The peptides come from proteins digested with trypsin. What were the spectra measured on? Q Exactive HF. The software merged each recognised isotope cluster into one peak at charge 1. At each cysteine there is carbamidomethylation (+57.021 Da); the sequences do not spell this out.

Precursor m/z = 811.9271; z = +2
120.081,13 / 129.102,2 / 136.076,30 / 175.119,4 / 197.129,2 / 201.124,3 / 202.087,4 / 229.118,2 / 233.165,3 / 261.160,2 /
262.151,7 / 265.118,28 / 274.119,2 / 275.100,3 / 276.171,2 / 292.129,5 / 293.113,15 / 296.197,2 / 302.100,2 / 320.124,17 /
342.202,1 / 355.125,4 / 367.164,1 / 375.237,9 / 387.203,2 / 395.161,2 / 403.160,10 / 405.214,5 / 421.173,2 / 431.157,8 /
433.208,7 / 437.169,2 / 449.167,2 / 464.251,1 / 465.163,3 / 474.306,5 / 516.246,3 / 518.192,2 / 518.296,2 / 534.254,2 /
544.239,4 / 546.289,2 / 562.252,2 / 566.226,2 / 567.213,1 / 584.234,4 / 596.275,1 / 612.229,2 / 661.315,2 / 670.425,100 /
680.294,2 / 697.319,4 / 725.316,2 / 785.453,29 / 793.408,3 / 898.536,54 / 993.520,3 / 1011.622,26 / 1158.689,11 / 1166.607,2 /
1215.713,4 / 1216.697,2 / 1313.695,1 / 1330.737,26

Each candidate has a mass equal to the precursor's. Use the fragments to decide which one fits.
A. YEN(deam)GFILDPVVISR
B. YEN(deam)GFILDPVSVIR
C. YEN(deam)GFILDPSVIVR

Option A: YEN(deam)GFILDPVVISR. A count of matched b and y ions gives 15 for A, 13 for B and 12 for C.

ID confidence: fairly high, 95%
Fragment assignments:
- 175.119: y1
- 262.151: y2
- 375.237: y3
- 474.306: y4
- 670.425: y6
- 785.453: y7
- 898.536: y8
- 1011.622: y9
- 1158.689: y10
- 1215.713: y11
- 1330.737: y12
- 293.113: b2
- 465.163: b4
- 612.229: b5
- 725.316: b6
- 275.100: b2-H2O
- 265.118: a2
- 437.169: a4
- 584.234: a5
- 697.319: a6
- 197.129: internal-PV
- 201.124: internal-IS
- 229.118: internal-LD
- 233.165: internal-FI-CO
- 261.160: internal-FI
- 296.197: internal-PVV
- 302.100: internal-EN(deam)G
- 320.124: internal-N(deam)GF
- 342.202: internal-ILD
- 433.208: internal-N(deam)GFI
- 449.167: internal-EN(deam)GF
- 120.081: immonium F
- 136.076: immonium Y